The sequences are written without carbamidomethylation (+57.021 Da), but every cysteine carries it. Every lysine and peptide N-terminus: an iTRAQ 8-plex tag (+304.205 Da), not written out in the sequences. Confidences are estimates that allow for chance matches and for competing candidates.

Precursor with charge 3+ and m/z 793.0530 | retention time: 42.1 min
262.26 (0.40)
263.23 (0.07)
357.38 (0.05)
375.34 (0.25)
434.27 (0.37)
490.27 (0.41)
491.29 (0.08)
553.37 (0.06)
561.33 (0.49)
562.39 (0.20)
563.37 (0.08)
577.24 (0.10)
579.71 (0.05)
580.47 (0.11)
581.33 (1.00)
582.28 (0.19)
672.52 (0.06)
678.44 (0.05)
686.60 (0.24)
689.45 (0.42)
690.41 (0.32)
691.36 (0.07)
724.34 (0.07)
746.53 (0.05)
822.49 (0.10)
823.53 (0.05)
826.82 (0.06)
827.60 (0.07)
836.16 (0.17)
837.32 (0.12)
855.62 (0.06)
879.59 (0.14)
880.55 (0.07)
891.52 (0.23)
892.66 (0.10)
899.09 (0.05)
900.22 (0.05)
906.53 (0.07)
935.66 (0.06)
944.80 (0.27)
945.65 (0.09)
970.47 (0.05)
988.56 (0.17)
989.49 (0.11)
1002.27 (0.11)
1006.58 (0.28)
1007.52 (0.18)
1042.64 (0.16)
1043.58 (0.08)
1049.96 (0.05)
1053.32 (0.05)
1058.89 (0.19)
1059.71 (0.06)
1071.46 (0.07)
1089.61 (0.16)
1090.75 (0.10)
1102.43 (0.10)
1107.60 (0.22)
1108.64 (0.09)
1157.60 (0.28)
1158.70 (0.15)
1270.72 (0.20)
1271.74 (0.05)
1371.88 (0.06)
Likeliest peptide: EFPGSGYDLTDTTQADLSR, probability 0.99
PTMs: only the fixed ones
Formula: C95[13C]7H157N26[15N]O38
Mass error: -0.7 ppm
Explained intensity: 83%
Backbone bonds with an ion: 16 of 18
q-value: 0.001
Protein match: Leucine rich repeats and calponin homology domain containing 2 (Lrch2, A0ABK0LZI9)
Observed mass: 2376.137 Da
Order taken from the database: G4-S5
Assignments:
- b2, 581.33
- y5, 561.33
- y6, 689.45
- y4, 490.27
- y2, 262.26
- b1, 434.27
- b8, 1157.60
- y9, 1006.58
- b15^2, 944.80
- y3, 375.34
- b10^2, 686.60
- y8, 891.52
- y10, 1107.60
- y5 13C, 562.39
- b9, 1270.72
- b2 13C, 582.28
- b17^2, 1058.89
- y9 13C, 1007.52
- b13-18^2, 836.16
- y9-18, 988.56
- y10-18, 1089.61
- b7, 1042.64
- b8 13C, 1158.70
- b6, 879.59
- y9-18 13C, 989.49
- b16^2, 1002.27
- b18^2, 1102.43
- y10-18 13C, 1090.75
- b5, 822.49
- y8 13C, 892.66
- y10 13C, 1108.64
- b7 13C, 1043.58
- y4 13C, 491.29
- b6 13C, 880.55
- b15-18^2, 935.66
- a2, 553.37
- b10, 1371.88
- b3, 678.44
- b14-18^2, 900.22
- y3-18, 357.38
- y17^2, 899.09
- b9 13C, 1271.74
- b5 13C, 823.53

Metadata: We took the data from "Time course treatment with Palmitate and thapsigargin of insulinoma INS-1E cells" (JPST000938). The material is from Rattus rattus. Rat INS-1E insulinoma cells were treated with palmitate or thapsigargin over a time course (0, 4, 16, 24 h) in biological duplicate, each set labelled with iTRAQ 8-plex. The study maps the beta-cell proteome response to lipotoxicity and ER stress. Recorded for this sample: material: INS-1E insulinoma cells; strain: INS-1E. Digestion was done with trypsin. How were the spectra acquired? On LTQ Orbitrap Velos, using CID. Fragment masses are of low resolution, good to about 0.5 m/z.